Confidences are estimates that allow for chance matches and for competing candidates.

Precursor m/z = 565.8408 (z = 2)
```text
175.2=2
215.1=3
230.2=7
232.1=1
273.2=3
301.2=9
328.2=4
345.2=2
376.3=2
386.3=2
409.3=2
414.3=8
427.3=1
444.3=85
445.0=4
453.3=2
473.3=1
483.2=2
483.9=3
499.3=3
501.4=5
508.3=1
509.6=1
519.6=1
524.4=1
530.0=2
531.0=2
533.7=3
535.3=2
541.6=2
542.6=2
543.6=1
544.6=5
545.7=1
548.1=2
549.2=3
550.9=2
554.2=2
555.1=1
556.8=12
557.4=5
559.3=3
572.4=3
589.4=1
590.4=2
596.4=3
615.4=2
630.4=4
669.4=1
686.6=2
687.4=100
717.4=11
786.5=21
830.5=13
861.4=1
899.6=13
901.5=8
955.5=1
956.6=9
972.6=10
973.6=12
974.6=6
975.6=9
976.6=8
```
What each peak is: 175.2 (y1 +R), 232.1 (y2 +G), 345.2 (y3 +L), 444.3 (y4 +V), 559.3 (y5 +D), 630.4 (y6 +A), 717.4 (y7 +S), 830.5 (y8 +L), 301.2 (b1 +(tmt)-A), 414.3 (b2 +L), 501.4 (b3 +S), 572.4 (b4 +A), 687.4 (b5 +D), 786.5 (b6 +V), 899.6 (b7 +L), 956.6 (b8 +G), 215.1 (y2-17), 328.2 (y3-17), 273.2 (a1), 556.8 (prec-18(2+))
Leading candidate: (tmt)-ALSADVLGR (confidence 99%)
Mods: a TMT 6/10/11-plex tag on the N-terminus
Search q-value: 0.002
Protein match: T-complex protein 1 subunit eta (CCT7, Q99832)
Position in protein: 336-344
Taxon: Homo sapiens
Neutral mass: 1129.667 Da

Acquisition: Sample origin: Homo sapiens. Sample details: run type: fraction series; strain: Jurkat; material: cells; health: T-cell acute lymphoblastic leukemia cell line; time: 4 hours; tmt channels: vehicle (DMSO) x3, ALV1 1 µM, ALV2 1 µM; fraction: 3. The proteins underwent trypsin digestion. The fragmentation method was CID, and the measurements were made on Orbitrap Fusion Lumos. Fragment m/z values are accurate only to about 0.5.